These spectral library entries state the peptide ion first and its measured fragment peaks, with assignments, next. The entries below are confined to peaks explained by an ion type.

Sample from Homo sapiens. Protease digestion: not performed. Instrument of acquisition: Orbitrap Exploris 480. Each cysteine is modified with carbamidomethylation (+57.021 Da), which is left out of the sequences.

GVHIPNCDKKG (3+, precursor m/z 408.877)
    129.102 (999) a2
    356.847 (684) y9 3+
    110.071 (468) Imm-H
    294.156 (439) b3
    251.151 (360) internal HI
    223.155 (355) internal HI-CO
    818.383 (350) y7
    407.241 (224) b4
    534.765 (219) y9 2+
    466.236 (192) y8 2+
    607.286 (136) y5
    204.134 (125) y2
    332.230 (122) y3
    133.043 (119) Imm-C(cam)
    276.146 (118) b3-H2O
    403.205 (117) prec-NH3 3+
    447.254 (94) y4
    158.105 (91) y3-NH3 2+
    304.146 (81) y5 2+
    487.160 (76) internal PNCD
    721.330 (70) y6
    401.182 (69) y7-NH3 2+
    157.097 (67) b2
    743.345 (64) internal PNCDKK
    615.253 (62) internal PNCDK
    389.868 (59) y10 3+
P(correct): 99%

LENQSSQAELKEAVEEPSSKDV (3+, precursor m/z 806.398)
    1088.035 (999) y20 2+
    215.139 (841) a2
    632.327 (813) y6
    243.135 (810) b2
    966.975 (783) y18 2+
    890.411 (390) y8
    923.462 (341) y17 2+
    1031.010 (260) y19 2+
    800.725 (250) prec-NH3 3+
    761.372 (228) y7
    1152.550 (224) y21 2+
    989.482 (220) y9
    243.108 (205) internal NQ
    357.178 (196) b3
    1022.492 (163) y19-NH3 2+
    1189.568 (163) y11
    102.055 (161) Imm-E
    659.327 (157) y12 2+
    1060.514 (154) y10
    815.919 (151) y15 2+
    1079.523 (150) y20-NH3 2+
    485.238 (130) b4
    715.869 (129) y13 2+
    400.220 (126) internal PSSK
    714.853 (126) b13 2+
    743.367 (116) y7-H2O
    872.410 (115) y8-H2O
P(correct): 99%